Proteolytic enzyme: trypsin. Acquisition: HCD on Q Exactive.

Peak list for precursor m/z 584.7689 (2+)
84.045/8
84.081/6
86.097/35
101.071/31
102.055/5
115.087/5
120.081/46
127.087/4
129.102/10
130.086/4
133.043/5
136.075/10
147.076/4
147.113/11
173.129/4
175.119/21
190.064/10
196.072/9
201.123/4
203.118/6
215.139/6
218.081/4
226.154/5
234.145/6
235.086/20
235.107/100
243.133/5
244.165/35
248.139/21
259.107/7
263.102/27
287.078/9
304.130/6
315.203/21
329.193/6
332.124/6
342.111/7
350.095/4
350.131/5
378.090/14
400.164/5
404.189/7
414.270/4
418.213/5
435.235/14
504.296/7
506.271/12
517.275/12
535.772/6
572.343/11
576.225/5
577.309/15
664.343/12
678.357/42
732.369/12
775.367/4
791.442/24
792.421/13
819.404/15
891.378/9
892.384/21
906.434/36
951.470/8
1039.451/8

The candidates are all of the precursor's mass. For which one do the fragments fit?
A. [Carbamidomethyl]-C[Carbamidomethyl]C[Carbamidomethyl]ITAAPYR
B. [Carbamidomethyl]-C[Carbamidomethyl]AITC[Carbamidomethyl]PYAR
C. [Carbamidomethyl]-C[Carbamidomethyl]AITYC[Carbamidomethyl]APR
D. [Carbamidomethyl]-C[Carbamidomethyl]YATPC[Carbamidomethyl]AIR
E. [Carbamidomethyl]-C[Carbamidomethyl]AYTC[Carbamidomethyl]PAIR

Choose A, [Carbamidomethyl]-C[Carbamidomethyl]C[Carbamidomethyl]ITAAPYR. Matches among the b and y ions: 8 for A, 3 for B, 2 for C, 2 for D and 2 for E.

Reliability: highly likely, 90%
Identified fragments: immonium L/I = 86.10; immonium C(cam) = 133.04; immonium Y = 136.08; y1 = 175.12; a1 = 190.06; a2 = 350.10; b2 = 378.09; y3-NH3 = 418.21; y3 = 435.24; y4 = 506.27; y5 = 577.31; y6 = 678.36; y7 = 791.44; y8 = 951.47